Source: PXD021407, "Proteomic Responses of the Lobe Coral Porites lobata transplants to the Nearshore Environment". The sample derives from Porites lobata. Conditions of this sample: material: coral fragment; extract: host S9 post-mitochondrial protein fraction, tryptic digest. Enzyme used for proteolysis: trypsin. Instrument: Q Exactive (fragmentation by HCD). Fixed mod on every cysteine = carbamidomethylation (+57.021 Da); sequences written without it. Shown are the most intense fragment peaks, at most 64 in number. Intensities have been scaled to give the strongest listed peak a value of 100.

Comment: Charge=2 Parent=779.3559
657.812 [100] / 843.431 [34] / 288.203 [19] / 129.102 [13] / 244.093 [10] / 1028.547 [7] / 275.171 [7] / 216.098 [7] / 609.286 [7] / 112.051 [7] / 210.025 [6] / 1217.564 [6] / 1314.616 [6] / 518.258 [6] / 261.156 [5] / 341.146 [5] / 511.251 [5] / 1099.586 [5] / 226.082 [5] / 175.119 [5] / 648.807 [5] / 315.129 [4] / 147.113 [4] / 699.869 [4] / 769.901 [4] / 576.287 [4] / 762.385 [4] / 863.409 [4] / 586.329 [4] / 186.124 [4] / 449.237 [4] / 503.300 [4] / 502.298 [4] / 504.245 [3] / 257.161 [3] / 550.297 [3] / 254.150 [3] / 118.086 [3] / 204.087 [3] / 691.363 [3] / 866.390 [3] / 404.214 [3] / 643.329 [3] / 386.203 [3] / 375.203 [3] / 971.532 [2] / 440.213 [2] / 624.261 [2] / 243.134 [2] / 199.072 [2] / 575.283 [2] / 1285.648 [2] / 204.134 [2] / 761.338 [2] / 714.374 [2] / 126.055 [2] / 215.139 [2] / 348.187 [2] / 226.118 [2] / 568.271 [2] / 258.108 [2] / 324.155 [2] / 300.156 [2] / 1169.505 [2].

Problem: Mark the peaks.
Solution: 129.102 y1-H2O; 147.113 y1; 215.139 int. LE-CO; 216.098 a2; 226.082 b2-H2O; 243.134 int. LE; 244.093 b2; 258.108 int. EQ; 261.156 y2; 315.129 int. EQG; 324.155 int. EPP; 341.146 b3; 348.187 y3; 449.237 y4; 609.286 y11²⁺; 624.261 int. PPEQGD; 648.807 y12-H2O²⁺; 657.812 y12²⁺; 691.363 y6; 863.409 y8; 1217.564 y11; 1314.616 y12

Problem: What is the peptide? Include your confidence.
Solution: NEPPEQGDLETSNK
Conf.: confident, 99%